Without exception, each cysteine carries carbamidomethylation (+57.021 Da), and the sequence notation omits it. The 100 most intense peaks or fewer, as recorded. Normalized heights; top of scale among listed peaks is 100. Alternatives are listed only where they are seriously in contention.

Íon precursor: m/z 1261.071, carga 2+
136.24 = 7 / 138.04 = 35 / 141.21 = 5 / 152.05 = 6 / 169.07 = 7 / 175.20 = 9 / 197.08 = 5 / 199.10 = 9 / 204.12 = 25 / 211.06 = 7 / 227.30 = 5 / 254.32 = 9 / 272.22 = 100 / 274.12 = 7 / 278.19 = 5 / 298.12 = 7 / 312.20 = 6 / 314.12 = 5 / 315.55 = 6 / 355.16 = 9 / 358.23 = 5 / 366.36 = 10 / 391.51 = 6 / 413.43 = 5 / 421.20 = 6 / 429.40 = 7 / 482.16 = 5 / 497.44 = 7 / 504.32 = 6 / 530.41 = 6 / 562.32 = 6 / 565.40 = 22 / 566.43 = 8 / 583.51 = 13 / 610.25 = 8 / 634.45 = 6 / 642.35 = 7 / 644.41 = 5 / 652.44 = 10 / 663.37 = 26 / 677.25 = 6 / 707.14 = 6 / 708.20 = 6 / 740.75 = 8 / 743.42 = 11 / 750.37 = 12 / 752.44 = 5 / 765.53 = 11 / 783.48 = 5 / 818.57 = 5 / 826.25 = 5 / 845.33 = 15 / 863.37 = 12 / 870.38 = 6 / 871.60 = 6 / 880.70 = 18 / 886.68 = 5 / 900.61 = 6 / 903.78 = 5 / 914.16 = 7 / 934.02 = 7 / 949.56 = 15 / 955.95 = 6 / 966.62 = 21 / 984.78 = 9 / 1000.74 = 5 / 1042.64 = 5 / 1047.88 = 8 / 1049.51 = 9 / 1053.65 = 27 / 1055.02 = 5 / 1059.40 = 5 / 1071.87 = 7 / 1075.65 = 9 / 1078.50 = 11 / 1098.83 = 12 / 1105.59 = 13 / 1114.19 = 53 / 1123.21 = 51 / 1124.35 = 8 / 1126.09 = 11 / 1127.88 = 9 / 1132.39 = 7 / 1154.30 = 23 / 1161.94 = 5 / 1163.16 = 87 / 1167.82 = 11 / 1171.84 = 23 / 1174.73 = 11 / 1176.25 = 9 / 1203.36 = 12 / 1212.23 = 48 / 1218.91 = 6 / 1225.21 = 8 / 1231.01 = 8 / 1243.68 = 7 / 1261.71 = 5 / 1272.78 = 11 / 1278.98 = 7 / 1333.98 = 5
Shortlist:
  VQSLEGEKLS[Phospho]PKS[Phospho]DISPLT[Phospho]PR	strong
  VQSLEGEKLS[Phospho]PKS[Phospho]DIS[Phospho]PLTPR	very weak
The peaks do not settle the modification site.
PTMs: phosphorylation on S10, phosphorylation on S13 and phosphorylation on T19
Molecular formula: C99H172N27O43P3
Calculated monoisotopic mass: 2520.1315 Da
Intensity explained: 31%
Backbone bonds with an ion: 7 of 20
Protein: Microtubule-associated protein 1B (MAP1B, P46821)
Position in protein: 1770-1790
Organism: Homo sapiens
Neutral mass: 2520.127 Da
Order not fixed by the main ion series: V1-E7, K8-L9, S10-D14, P17-T19
Ions assigned for the leading candidate:
y1: 175.20
b2-NH3: 211.06
y2-H2O: 254.32
y2: 272.22
b3-NH3: 298.12
y3-H3PO4: 355.16
y5-H3PO4: 565.40
y6-H3PO4: 652.44
y5: 663.37
b7: 743.42
y6: 750.37
y7-H3PO4: 765.53
y7: 863.37
b9-H2O: 966.62
b9: 984.78
b10-H3PO4: 1053.65
y19-H3PO4^2: 1098.83
p-H3PO4^2: 1212.23
y11-H3PO4: 1272.78

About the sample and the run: The biological material was derived from Homo sapiens. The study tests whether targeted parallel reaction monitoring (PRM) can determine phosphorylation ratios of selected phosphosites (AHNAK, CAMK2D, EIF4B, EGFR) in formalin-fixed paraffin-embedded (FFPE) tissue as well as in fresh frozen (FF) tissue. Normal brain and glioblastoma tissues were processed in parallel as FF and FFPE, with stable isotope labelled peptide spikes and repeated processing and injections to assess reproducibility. Sample conditions: material: fresh frozen brain tissue; clinical group: glioblastoma multiforme. The mass spectrometer used for acquisition was Orbitrap Fusion Lumos. Fragment masses are of low resolution, good to about 0.5 m/z.